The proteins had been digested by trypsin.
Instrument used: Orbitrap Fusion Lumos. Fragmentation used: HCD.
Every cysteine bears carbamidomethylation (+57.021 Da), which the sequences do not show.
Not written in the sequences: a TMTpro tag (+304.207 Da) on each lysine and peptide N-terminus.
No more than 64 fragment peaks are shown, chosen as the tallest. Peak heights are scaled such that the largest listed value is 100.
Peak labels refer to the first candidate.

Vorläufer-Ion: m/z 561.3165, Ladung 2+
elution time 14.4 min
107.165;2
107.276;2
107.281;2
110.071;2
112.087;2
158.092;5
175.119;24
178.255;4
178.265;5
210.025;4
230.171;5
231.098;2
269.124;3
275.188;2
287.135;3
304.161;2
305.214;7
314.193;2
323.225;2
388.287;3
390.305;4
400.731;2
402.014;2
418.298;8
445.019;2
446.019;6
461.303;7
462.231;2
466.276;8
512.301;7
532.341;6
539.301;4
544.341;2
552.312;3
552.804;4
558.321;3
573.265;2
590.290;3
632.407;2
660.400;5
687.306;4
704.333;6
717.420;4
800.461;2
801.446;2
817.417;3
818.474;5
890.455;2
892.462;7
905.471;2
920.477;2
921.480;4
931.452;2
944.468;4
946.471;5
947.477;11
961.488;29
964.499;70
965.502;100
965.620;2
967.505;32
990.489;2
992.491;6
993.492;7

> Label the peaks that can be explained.
175.119  y1
418.298  b1
305.214  cleaved tag
532.341  b2
704.333  y6
818.474  b5
660.400  b3
158.092  y1-NH3
390.305  a1
687.306  y6-NH3
717.420  b4
552.804  precursor-NH3 2+
287.135  y2-NH3
590.290  y5
552.312  precursor-H2O 2+
800.461  b5-H2O
304.161  y2
573.265  y5-NH3
632.407  a3
462.231  y4
112.087  imm R-NH3
801.446  b5-NH3

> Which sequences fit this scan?
* LNQGTER: 0.99

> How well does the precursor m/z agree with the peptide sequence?
The calculated value is m/z 561.3153, and the resulting error is +2.1 ppm.

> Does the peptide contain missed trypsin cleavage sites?
No, none.

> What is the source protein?
NADPH--cytochrome P450 reductase (Por, P37040), residues 292 to 298.

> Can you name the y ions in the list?
y1, y2, y4, y5 and y6.